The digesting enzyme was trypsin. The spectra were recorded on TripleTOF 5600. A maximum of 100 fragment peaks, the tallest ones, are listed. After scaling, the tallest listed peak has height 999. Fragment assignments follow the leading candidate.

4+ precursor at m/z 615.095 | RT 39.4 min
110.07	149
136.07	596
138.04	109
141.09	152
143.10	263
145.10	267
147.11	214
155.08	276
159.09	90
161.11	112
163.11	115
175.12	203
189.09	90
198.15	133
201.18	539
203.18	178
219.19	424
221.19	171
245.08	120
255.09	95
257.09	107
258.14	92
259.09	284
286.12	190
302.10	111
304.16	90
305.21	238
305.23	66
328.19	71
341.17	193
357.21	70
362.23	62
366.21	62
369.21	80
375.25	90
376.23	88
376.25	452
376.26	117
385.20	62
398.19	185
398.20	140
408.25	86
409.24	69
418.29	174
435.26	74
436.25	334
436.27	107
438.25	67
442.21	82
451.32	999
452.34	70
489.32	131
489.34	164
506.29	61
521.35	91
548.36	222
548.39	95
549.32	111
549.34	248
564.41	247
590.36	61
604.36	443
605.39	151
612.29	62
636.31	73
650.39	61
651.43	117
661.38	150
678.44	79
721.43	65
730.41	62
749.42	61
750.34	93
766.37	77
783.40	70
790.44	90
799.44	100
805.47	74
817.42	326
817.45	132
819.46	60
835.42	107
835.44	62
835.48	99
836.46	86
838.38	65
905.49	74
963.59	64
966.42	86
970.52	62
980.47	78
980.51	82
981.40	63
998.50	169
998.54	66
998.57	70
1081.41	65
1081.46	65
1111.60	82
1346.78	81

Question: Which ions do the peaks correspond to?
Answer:
  451.32 y1
  564.41 y2
  678.44 y3
  1346.78 y10
  376.25 b1
  489.34 b2
  604.36 b3
  661.38 b4
  835.44 b6
  998.50 b7
  1111.60 b8
  730.41 b5-18
  817.42 b6-18
  980.51 b7-18
  286.12 PGM internal
  442.21 PGMVG internal
  136.07 imm. Y

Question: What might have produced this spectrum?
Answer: [iTRAQ8plex]-ALDGSSYLPGMVGLNNIK[iTRAQ8plex]
Probability correct: 99%
Close rivals: -

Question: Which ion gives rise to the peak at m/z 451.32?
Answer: The signal at m/z 451.32 corresponds to y1, namely the last residue (K), charge 1+.

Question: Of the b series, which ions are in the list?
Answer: b1, b2, b3, b4, b6, b7 and b8.